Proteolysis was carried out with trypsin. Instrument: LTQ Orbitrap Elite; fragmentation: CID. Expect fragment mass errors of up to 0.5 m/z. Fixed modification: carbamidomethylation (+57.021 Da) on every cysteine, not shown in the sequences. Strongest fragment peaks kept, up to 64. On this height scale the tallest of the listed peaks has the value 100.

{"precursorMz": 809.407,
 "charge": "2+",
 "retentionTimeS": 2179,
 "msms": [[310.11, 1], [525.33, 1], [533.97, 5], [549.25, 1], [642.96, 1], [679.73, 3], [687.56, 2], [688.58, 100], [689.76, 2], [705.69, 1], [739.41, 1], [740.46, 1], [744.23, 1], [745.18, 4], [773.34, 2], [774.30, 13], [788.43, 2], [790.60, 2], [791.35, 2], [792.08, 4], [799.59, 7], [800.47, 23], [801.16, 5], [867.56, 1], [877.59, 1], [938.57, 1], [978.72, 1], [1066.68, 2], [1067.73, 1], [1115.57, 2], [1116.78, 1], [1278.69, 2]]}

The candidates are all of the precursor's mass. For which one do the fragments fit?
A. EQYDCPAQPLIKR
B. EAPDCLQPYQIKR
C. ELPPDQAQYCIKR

Answer: C

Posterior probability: 99%
Identified fragments: 533.97 = y8^2+, 688.58 = y11^2+, 745.18 = y12^2+, 800.47 = parent-18^2+